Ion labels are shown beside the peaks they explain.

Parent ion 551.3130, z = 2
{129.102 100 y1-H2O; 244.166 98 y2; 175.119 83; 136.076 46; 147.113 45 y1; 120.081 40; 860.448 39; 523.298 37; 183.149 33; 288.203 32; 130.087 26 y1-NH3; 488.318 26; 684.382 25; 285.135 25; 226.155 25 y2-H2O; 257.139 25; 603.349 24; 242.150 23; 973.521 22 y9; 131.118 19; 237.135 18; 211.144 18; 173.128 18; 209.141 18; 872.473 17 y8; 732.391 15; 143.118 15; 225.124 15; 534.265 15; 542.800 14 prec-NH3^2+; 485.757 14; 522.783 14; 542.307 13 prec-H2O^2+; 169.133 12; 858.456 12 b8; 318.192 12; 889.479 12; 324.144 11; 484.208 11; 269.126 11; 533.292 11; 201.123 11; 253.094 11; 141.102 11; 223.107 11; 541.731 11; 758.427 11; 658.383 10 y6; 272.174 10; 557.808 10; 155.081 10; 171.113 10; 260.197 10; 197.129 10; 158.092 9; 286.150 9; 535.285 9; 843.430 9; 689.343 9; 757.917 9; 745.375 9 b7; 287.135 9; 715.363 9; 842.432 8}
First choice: KTDVDVSLPK (confident, 99%)
Modifications: none; Molecular formula: C48H84N12O17; Monoisotopic mass: 1100.6077 Da; Intensity explained: 30%; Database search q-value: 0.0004; Protein match: Neuroblast differentiation-associated protein AHNAK (AHNAK, Q09666); Protein positions: 1594-1603; Specificity: one end was not made by the enzyme; Order not fixed by the main ion series: D3-V4, D5-S7

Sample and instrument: Sample source (organism): Homo sapiens. Sample conditions: strain: HBMEC (human brain microvascular endothelial cells). The enzyme used for digestion was trypsin. Peptides were fragmented with HCD and the spectra were recorded on Q Exactive HF.